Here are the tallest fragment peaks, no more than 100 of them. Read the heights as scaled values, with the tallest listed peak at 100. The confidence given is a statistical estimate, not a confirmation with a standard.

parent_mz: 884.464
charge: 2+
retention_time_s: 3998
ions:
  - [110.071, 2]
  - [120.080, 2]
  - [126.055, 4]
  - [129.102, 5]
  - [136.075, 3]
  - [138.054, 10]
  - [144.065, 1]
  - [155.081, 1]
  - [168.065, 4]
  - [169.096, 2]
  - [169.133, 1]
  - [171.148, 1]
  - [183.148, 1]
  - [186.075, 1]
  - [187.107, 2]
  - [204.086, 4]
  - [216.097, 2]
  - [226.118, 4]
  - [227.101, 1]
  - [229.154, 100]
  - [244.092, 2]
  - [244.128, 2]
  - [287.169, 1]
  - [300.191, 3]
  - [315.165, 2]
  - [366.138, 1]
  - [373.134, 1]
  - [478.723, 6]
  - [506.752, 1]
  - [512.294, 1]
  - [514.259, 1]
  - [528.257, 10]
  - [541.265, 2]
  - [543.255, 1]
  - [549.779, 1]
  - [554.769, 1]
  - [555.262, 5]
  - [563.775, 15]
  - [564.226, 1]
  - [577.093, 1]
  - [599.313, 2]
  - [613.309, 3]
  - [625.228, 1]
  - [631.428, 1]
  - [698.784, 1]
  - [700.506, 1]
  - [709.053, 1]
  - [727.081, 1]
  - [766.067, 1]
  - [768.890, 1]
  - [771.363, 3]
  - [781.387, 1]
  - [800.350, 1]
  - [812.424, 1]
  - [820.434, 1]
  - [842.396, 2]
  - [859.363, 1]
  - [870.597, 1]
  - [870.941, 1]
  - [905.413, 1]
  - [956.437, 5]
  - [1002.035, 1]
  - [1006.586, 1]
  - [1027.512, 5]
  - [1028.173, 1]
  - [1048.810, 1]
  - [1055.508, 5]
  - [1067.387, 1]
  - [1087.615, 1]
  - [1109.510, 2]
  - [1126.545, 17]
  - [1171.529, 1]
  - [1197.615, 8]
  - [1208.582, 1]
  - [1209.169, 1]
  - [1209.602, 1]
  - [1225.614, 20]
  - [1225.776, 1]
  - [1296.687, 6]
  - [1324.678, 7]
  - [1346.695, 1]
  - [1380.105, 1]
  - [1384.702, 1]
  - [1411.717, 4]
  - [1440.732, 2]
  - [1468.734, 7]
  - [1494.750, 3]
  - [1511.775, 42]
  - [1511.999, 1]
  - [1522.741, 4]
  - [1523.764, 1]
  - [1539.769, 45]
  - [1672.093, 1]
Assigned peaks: y2 +PL = 229.15, y3 +A = 300.19, b2 +NE = 244.09, b3 +E = 373.13, b6 +EIR = 771.36, b7 +A = 842.40, b8 +N = 956.44, b8^2 = 478.72, b9 +V = 1055.51, b9^2 = 528.26, b10 +A = 1126.55, b10^2 = 563.78, b11 +V = 1225.61, b11^2 = 613.31, b12 +V = 1324.68, b13 +S = 1411.72, b14 +G = 1468.73, b15 +A = 1539.77, b10-17 = 1109.51, b10-18^2 = 554.77, b10-17^2 = 555.26, b11-17 = 1208.58, b15-17 = 1522.74, a2 = 216.10, a9 = 1027.51, a11 = 1197.62, a12 = 1296.69, a14 = 1440.73, a15 = 1511.78, AP internal = 169.10, VS internal = 187.11, GAP internal = 226.12, VSG internal = 244.13, VSGA internal = 315.17
Top hit: NEEEIRANVAVVSGAPL
Confidence in the match: 0.99
Molecular formula: C75H126N22O27; Theoretical neutral mass: 1766.9163 Da; Matched intensity: 78%; Backbone bonds with an ion: 12 of 16; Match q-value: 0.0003; Precursor neutral mass: 1766.913 Da; Residues the ladder does not order: N1-E2, E4-R6, P16-L17

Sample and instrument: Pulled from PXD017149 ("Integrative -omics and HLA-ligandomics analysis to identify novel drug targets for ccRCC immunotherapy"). Organism: Homo sapiens. The workflow contained no protease digestion step. MS/MS on LTQ Orbitrap, fragmentation by HCD.